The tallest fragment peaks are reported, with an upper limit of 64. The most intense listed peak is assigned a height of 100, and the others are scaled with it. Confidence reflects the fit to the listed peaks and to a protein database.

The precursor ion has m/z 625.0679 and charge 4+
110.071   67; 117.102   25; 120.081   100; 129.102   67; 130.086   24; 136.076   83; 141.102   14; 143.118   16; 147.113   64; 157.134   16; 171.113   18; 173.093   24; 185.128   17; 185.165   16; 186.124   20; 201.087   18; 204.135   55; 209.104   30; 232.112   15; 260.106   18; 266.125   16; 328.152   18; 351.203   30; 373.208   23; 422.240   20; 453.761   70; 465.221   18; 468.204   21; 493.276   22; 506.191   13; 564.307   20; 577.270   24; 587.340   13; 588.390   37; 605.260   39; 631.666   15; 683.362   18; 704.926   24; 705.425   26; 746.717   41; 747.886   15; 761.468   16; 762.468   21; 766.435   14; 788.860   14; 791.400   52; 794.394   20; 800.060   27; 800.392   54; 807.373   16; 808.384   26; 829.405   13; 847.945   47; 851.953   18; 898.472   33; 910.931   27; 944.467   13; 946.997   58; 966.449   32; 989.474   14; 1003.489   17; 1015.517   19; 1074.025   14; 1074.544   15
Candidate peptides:
1. VC[Carbamidomethyl]HAHPTLSEAFREANLAAAFGK | 99%
Modifications: carbamidomethylation on C2
Theoretical neutral mass: 2496.2332 Da
Precursor error: +3.7 ppm
Intensity explained: 64%
Backbone bonds with an ion: 16 of 22
From protein: Dihydrolipoyl dehydrogenase, mitochondrial (Dld, O08749)
Neutral mass: 2496.242 Da
Assignments: y1 147.113 | y2 204.135 | y3 351.203 | y4 422.240 | y5 493.276 | y6 564.307 | y13^2+ 683.362 | y14^2+ 747.886 | y15^2+ 791.400 | y16^2+ 847.945 | y17^2+ 898.472 | y18^2+ 946.997 | y18^3+ 631.666 | y19^2+ 1015.517 | y21^3+ 746.717 | y22^3+ 800.060 | b2 260.106 | b4 468.204 | b5 605.260 | b9 1003.489 | b16^2+ 910.931 | b20^2+ 1074.025 | y1-H2O 129.102 | y1-NH3 130.086 | y2-H2O 186.124 | a2 232.112 | a5 577.270 | internal LA-CO 157.134 | internal EA-CO 173.093 | internal LA 185.128 | internal EA 201.087 | internal HA 209.104 | internal C[Carbamidomethyl]HAH 506.191 | imm H 110.071 | imm F 120.081 | y22^3+ isotope 800.392

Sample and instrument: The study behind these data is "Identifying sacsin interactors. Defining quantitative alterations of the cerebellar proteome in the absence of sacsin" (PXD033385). The study's record names Homo sapiens and Mus musculus. The proteins underwent trypsin digestion. MS/MS fragmentation: HCD.